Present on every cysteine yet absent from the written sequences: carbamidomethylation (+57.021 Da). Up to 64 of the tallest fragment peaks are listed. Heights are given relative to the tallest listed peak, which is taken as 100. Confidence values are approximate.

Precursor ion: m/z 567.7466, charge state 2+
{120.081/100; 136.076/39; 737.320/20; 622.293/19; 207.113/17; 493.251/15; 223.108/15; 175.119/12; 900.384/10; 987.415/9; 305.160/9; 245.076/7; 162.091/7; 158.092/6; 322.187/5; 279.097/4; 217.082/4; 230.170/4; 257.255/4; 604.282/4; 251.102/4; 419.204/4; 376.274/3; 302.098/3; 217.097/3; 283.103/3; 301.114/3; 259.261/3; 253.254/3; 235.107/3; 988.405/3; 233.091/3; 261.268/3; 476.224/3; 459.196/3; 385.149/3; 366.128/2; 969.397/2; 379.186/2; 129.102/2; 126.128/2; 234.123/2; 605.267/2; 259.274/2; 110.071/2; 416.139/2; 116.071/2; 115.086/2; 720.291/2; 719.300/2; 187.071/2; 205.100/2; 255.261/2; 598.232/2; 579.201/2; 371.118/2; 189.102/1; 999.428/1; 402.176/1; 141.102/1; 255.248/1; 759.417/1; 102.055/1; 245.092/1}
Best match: FSYDEGNFR (prob. 0.99)
Modifications: none; Formula: C51H67N13O17; Explained intensity: 83%; Bond coverage: 7 of 8; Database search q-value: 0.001; Source protein: Uncharacterized protein (MGAL_10B054671, A0A8B6E647); Species: Mytilus galloprovincialis; Order not shown by the fragments: G6-N7
Matched peaks: [(102.055, "imm. E"), (120.081, "imm. F"), (136.076, "imm. Y"), (158.092, "y1-NH3"), (175.119, "y1"), (187.071, "int EG"), (207.113, "a2"), (217.082, "int DE-CO"), (217.097, "b2-H2O"), (223.108, "int SY-CO"), (233.091, "int SY-H2O"), (235.107, "b2"), (245.076, "int DE"), (251.102, "int SY"), (279.097, "int YD"), (283.103, "int EGN-H2O"), (301.114, "int EGN"), (302.098, "int DEG"), (305.160, "y2-NH3"), (322.187, "y2"), (366.128, "int SYD"), (416.139, "int DEGN"), (419.204, "y3-NH3"), (476.224, "y4-NH3"), (493.251, "y4"), (604.282, "y5-H2O"), (605.267, "y5-NH3"), (622.293, "y5"), (720.291, "y6-NH3"), (737.320, "y6"), (900.384, "y7"), (969.397, "y8-H2O"), (987.415, "y8")]

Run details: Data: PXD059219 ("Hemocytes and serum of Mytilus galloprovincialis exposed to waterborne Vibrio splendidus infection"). Sample species: Mytilus galloprovincialis. Sample details: run type: fraction series; material: hemocytes; tmt mix: 5 control and 5 Vibrio splendidus infected pools; fraction: high pH fraction 1. The protein sample was treated with trypsin for digestion. Tandem mass spectra were obtained on LTQ Orbitrap Elite.